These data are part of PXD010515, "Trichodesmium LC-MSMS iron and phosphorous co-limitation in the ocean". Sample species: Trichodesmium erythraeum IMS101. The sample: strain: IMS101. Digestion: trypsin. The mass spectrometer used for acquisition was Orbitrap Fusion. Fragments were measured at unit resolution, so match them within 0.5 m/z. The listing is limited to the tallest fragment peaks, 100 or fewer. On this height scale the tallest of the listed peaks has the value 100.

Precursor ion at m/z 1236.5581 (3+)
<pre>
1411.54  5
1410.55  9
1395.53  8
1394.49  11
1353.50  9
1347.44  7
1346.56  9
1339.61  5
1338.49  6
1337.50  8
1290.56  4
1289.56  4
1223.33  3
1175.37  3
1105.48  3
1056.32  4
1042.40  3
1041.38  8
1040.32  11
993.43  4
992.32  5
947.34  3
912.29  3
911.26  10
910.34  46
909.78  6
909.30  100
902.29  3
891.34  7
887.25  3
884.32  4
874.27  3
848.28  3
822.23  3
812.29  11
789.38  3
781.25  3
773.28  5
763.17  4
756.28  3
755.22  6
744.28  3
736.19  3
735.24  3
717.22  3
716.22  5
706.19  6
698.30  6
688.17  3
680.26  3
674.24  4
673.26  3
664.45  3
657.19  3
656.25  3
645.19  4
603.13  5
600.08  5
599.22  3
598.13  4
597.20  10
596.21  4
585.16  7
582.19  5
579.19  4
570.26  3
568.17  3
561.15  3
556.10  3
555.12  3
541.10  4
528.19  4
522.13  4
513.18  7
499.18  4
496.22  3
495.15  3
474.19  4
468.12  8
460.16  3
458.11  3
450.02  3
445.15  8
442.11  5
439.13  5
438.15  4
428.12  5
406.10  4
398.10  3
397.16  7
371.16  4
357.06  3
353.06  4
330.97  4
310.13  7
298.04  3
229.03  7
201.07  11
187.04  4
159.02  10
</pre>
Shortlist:
1. DLESTGLGFMGM(ox)GVSGGEEGALWGPSLM(ox)PGGTEASYK, toss-up
2. DLESTGLGFM(ox)GMGVSGGEEGALWGPSLM(ox)PGGTEASYK, long shot
3. DLESTGLGFM(ox)GM(ox)GVSGGEEGALWGPSLMPGGTEASYK, long shot
The site of the modification is ambiguous.
Observed mass: 3706.652 Da
Marked peaks (first sequence): 159.02 [Imm-W], 201.07 [a2], 229.03 [b2], 310.13 [y2], 397.16 [y3], 445.15 [b4], 468.12 [y4], 528.19 [b5-H2O], 579.19 [y5-H2O], 597.20 [y5], 598.13 [y5 iso1], 603.13 [b6], 680.26 [y6-H2O], 716.22 [b7], 773.28 [b8], 812.29 [y8], 909.30 [y9], 1105.48 [y22^2], 1353.50 [y13], 1394.49 [y28^2], 1410.55 [y14]